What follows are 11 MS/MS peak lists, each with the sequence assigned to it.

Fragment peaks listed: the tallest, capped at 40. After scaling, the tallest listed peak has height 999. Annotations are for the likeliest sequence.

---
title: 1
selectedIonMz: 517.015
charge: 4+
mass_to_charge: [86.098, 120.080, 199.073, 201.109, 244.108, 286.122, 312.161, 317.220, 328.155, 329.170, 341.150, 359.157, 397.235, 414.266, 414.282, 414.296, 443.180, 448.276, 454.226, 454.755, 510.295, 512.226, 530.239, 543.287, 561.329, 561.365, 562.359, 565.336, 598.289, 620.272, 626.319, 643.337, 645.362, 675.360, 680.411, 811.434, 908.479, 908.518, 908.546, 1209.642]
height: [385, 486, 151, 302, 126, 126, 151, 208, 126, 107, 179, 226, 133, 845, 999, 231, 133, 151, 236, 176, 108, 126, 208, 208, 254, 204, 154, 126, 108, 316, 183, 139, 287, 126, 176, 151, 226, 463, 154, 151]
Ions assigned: 317.220 (y3+), 414.266 (y4+), 561.329 (y5+), 359.157 (b4+), 543.287 (b6+), 341.150 (b4-H2O+), 454.226 (b5-H2O+), 443.180 (internal-DPTE), 86.098 (imm. L/I), 120.080 (imm. F)
Call: AAESLADPTEYENLFPGLK, probability 0.90

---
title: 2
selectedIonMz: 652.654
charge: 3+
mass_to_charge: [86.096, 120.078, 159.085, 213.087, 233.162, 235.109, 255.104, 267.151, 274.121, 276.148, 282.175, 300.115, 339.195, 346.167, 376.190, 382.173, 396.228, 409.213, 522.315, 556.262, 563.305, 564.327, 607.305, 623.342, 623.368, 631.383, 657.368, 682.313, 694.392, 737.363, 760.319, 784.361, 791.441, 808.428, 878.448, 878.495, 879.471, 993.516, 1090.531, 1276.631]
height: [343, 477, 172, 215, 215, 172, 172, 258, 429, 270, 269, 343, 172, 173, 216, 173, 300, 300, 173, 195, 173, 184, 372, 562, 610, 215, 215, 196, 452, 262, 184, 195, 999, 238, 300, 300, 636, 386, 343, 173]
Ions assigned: 409.213 (y3+), 623.342 (y5+), 694.392 (y6+), 791.441 (y7+), 396.228 (y7++), 993.516 (y9+), 1090.531 (y10+), 1276.631 (y12+), 255.104 (b3-H2O+), 376.190 (internal-FID), 86.096 (imm. L/I), 120.078 (imm. F)
Call: GQSFFIDAPDSPATLAYR, probability 0.90

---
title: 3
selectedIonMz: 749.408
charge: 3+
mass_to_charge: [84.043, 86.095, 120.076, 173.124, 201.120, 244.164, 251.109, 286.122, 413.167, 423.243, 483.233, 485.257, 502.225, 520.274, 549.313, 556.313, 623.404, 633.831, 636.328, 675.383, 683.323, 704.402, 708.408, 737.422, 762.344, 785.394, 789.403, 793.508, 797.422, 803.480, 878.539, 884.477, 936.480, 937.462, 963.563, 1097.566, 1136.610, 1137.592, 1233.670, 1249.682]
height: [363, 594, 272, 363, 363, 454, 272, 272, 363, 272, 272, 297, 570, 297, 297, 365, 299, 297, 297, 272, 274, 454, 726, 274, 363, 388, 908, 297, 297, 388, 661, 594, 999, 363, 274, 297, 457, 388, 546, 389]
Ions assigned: 244.164 (y2+), 789.403 (y7+), 936.480 (y8+), 1136.610 (y10+), 1249.682 (y11+), 201.120 (b2+), 485.257 (b4+), 797.422 (b7+), 884.477 (b8+), 86.095 (imm. L/I)
Call: TVHFALQSLLSLFDSTELPK, probability 0.90

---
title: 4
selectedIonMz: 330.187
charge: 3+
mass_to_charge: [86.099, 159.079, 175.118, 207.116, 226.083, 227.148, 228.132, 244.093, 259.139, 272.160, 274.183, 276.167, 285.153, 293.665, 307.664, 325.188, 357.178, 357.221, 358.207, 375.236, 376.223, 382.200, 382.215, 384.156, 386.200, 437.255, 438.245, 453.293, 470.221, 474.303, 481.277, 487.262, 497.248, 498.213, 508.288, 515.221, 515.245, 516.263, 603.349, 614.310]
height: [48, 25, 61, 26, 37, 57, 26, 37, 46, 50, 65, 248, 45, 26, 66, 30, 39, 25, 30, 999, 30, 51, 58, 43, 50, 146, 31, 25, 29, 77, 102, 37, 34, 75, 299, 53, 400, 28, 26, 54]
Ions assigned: 175.118 (y1+), 276.167 (y2+), 375.236 (y3+), 474.303 (y4+), 603.349 (y5+), 159.079 (b2+), 272.160 (b3+), 386.200 (b4+), 515.245 (b5+), 614.310 (b6+), 259.139 (y2-NH3+), 357.221 (y3-H2O+), 358.207 (y3-NH3+), 293.665 (y5-NH3++), 498.213 (b5-NH3+), 226.083 (internal-NE-H2O), 228.132 (internal-IN), 244.093 (internal-NE), 357.178 (internal-INE), 86.099 (imm. L/I)
Call: SAINEVVTR, probability 0.99

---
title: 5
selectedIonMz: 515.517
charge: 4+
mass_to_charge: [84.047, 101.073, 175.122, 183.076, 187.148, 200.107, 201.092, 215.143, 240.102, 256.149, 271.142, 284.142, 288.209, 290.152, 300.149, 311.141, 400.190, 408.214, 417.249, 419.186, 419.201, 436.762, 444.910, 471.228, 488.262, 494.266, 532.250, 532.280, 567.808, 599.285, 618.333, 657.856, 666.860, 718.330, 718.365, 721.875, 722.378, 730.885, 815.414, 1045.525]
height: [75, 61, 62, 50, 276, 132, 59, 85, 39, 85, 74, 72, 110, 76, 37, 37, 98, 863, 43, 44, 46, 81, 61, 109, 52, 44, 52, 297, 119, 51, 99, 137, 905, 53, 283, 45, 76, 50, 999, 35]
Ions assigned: 175.122 (y1+), 288.209 (y2+), 417.249 (y3+), 532.280 (y4+), 436.762 (y7++), 494.266 (y8++), 567.808 (y9++), 618.333 (y10++), 666.860 (y11++), 444.910 (y11+++), 730.885 (y12++), 200.107 (b2+), 271.142 (b3+), 400.190 (b4+), 471.228 (b5+), 599.285 (b6+), 657.856 (y11-H2O++), 721.875 (y12-H2O++), 722.378 (y12-NH3++), 183.076 (b2-NH3+), 201.092 (internal-AE), 532.250 (internal-PTFDA), 84.047 (imm. E-H2O), 101.073 (imm. Q)
Call: AQAEAQQPTFDALRDELR, probability 0.99

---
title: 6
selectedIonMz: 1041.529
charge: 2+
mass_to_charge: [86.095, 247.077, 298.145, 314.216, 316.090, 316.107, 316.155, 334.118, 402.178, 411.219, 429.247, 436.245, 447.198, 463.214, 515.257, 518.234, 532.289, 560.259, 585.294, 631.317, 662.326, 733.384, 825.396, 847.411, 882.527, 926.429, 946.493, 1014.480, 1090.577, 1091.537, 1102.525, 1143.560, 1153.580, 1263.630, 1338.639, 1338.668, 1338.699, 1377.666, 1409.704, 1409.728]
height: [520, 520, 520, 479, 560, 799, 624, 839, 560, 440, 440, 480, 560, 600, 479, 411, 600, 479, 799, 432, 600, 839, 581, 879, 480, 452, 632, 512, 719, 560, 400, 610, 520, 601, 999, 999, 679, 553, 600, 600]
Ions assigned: 662.326 (y5+), 825.396 (y6+), 926.429 (y7+), 1153.580 (y9+), 1338.639 (y11+), 1409.704 (y12+), 247.077 (b2+), 447.198 (b4+), 1263.630 (y10-H2O+), 316.090 (b3-H2O+), 316.155 (internal-DSL), 86.095 (imm. L/I)
Call: MDSLLIAGQINTYC(cam)QNIK, probability 0.90

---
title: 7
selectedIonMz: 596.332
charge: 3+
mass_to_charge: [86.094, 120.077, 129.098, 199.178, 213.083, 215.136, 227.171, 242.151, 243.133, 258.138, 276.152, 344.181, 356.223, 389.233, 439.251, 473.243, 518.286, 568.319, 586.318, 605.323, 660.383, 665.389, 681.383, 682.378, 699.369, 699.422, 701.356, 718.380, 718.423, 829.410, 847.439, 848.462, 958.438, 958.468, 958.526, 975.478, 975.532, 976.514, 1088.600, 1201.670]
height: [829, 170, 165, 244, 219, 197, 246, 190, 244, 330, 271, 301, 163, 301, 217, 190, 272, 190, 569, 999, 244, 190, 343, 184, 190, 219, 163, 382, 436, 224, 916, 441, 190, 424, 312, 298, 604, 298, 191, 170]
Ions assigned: 276.152 (y2+), 389.233 (y3+), 518.286 (y4+), 605.323 (y5+), 847.439 (y7+), 1088.600 (y9+), 1201.670 (y10+), 227.171 (b2+), 356.223 (b3+), 586.318 (b5+), 958.468 (y8-NH3+), 439.251 (b4-H2O+), 681.383 (b6-H2O+), 199.178 (a2+), 242.151 (internal-LQ), 243.133 (internal-LE), 344.181 (internal-LET), 86.094 (imm. L/I)
Call: LLETELLQEISEIEK, probability 0.99

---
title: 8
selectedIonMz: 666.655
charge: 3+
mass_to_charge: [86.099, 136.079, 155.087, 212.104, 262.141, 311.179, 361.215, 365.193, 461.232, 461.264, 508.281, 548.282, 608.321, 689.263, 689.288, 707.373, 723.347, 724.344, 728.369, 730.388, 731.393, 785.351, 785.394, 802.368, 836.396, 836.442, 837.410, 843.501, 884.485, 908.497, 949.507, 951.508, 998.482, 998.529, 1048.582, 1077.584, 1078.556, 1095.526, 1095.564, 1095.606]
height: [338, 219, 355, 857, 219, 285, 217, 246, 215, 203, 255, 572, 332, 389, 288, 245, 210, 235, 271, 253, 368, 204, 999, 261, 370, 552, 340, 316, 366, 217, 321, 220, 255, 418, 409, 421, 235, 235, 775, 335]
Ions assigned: 262.141 (y2+), 361.215 (y3+), 508.281 (y4+), 728.369 (y6+), 785.394 (y7+), 998.482 (y9+), 1095.564 (y10+), 548.282 (y10++), 689.263 (b6+), 86.099 (imm. L/I), 136.079 (imm. Y)
Call: VDC(cam)EANLTPNVGGYFVDK, probability 0.90

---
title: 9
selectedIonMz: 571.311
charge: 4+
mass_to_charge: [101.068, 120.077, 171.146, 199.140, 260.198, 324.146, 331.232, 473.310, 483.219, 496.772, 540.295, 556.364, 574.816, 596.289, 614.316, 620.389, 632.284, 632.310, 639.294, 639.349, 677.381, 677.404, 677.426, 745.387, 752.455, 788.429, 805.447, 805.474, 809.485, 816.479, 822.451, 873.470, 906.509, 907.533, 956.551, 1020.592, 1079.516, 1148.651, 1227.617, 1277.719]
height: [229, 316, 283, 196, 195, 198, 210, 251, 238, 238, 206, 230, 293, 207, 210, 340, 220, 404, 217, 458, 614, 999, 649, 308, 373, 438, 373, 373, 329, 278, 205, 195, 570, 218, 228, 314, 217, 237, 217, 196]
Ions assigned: 260.198 (y2+), 331.232 (y3+), 473.310 (y5+), 620.389 (y6+), 677.404 (y7+), 805.447 (y8+), 822.451 (y17++), 540.295 (b5+), 639.349 (b6+), 752.455 (b7+), 906.509 (b9+), 574.816 (b12++), 788.429 (y8-NH3+), 171.146 (a2+)
Call: VVGFHVLGPNAGEVTQGFAAALK, probability 0.99

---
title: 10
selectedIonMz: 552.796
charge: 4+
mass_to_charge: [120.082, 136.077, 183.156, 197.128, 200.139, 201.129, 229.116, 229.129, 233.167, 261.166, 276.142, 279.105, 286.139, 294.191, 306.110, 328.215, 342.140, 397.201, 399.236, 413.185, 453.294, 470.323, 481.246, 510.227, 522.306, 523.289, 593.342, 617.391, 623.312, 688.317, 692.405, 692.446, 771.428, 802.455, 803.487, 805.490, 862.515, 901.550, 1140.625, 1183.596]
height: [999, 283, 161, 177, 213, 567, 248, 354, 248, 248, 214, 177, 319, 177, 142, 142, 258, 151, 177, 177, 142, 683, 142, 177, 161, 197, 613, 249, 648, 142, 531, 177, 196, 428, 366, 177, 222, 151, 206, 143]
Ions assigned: 522.306 (y4+), 593.342 (y5+), 692.405 (y6+), 805.490 (y7+), 862.515 (y8+), 1140.625 (y10+), 342.140 (b3+), 510.227 (b5+), 623.312 (b6+), 120.082 (imm. F), 136.077 (imm. Y)
Call: DPEAPIFQVADYGIVADLFK, probability 0.90

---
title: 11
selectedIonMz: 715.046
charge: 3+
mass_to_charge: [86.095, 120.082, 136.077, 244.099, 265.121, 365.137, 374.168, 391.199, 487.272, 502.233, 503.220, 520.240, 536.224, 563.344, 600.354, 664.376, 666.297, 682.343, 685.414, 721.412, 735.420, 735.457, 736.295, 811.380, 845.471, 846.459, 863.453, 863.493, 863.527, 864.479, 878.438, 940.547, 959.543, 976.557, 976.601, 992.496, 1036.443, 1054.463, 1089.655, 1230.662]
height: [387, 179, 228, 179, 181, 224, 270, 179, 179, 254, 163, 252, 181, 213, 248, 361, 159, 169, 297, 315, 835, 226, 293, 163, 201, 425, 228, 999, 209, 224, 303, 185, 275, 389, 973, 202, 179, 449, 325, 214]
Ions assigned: 664.376 (y5+), 735.420 (y6+), 976.557 (y8+), 1089.655 (y9+), 391.199 (b3+), 520.240 (b4+), 1054.463 (b8+), 845.471 (y7-H2O+), 846.459 (y7-NH3+), 959.543 (y8-NH3+), 600.354 (y10-H2O++), 374.168 (b3-NH3+), 502.233 (b4-H2O+), 503.220 (b4-NH3+), 1036.443 (b8-H2O+), 86.095 (imm. L/I), 120.082 (imm. F), 136.077 (imm. Y)
Call: QYVEYQDQILQATQFIR, probability 0.90

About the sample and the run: The specimen is from Homo sapiens. Proteins were proteolysed with trypsin. The instrument in this experiment was TripleTOF 5600.